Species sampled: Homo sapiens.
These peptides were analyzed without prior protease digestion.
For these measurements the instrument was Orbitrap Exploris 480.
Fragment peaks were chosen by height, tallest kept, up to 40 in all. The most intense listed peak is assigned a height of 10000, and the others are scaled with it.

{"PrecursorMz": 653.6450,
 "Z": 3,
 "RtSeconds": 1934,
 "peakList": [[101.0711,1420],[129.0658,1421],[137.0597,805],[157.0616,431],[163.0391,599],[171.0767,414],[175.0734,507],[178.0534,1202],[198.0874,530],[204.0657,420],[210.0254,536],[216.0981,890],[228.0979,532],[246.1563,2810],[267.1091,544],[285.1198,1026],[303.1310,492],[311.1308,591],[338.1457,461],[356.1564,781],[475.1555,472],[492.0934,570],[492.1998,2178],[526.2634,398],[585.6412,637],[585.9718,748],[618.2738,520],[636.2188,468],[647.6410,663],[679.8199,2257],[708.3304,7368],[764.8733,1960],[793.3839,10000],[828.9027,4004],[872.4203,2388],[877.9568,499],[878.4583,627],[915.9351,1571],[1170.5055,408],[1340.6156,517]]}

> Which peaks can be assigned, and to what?
- y2 +AR, 246.1563
- y5 +PC[+57.0215]D, 618.2738
- y11²⁺, 679.8199
- y12²⁺ +G, 708.3304
- y13²⁺ +L, 764.8733
- y14²⁺ +G, 793.3839
- y15²⁺ +A, 828.9027
- y16²⁺ +S, 872.4203
- y17²⁺ +S, 915.9351
- b2 +GA, 129.0658
- b3 +S, 216.0981
- b4 +S, 303.1310
- y11-H2O, 1340.6156
- b3-H2O, 198.0874
- b4-H2O, 285.1198
- b5-H2O, 356.1564
- b7-H2O, 526.2634
- a2, 101.0711
- prec-H2O³⁺, 647.6410
- SS-H2O internal, 157.0616
- SS internal, 175.0734

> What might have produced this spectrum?
GASSAGLGPVVRC[+57.0215]EPC[+57.0215]DAR
Match probability: 99%

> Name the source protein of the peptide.
Insulin-like growth factor-binding protein 3 (IGFBP3, P17936), residues 28 to 46.

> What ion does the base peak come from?
At m/z 793.3839: y14²⁺, corresponding to the last 14 residues (GLGPVVRCEPCDAR), charge 2+.

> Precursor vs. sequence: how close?
Calculated m/z: 653.6439; error: +1.7 ppm.